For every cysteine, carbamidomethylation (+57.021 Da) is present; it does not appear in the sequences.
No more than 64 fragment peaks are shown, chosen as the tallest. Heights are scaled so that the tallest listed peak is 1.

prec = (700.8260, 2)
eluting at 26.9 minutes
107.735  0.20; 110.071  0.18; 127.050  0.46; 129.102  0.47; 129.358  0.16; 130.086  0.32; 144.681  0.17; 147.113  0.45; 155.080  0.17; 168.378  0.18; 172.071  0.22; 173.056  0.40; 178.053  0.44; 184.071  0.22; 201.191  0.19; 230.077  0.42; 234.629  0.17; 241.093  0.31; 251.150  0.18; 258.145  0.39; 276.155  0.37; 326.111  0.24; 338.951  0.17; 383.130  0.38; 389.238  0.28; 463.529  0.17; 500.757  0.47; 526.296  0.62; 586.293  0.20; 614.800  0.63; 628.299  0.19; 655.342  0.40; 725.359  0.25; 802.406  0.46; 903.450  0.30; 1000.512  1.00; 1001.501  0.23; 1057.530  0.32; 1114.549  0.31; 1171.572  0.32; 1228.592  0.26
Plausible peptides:
- GDGGGGPTFEHLEK	0.99
Chemical formula: C60H89N17O22
Calculated mass: 1399.6368 Da
Matched intensity: 75%
Bond coverage: 12 of 13
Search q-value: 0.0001
Taxon: Aspergillus brasiliensis
Peak assignments: {"147.11": "y(1)", "276.16": "y(2)", "389.24": "y(3)", "526.30": "y(4)", "655.34": "y(5)", "802.41": "y(6)", "903.45": "y(7)", "1000.51": "y(8)", "500.76": "y(8)^2", "1057.53": "y(9)", "1114.55": "y(10)", "1171.57": "y(11)", "586.29": "y(11)^2", "1228.59": "y(12)", "614.80": "y(12)^2", "173.06": "b(2)", "230.08": "b(3)", "129.10": "y(1)-18", "130.09": "y(1)-17", "258.15": "y(2)-18", "326.11": "b(5)-18", "383.13": "b(6)-18", "155.08": "GP internal", "172.07": "GGG internal", "251.15": "HL internal", "725.36": "PTFEHL internal", "110.07": "imm H"}

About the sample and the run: Derived from Aspergillus brasiliensis CBS 101740. Protease: trypsin. Measured on Q Exactive HF.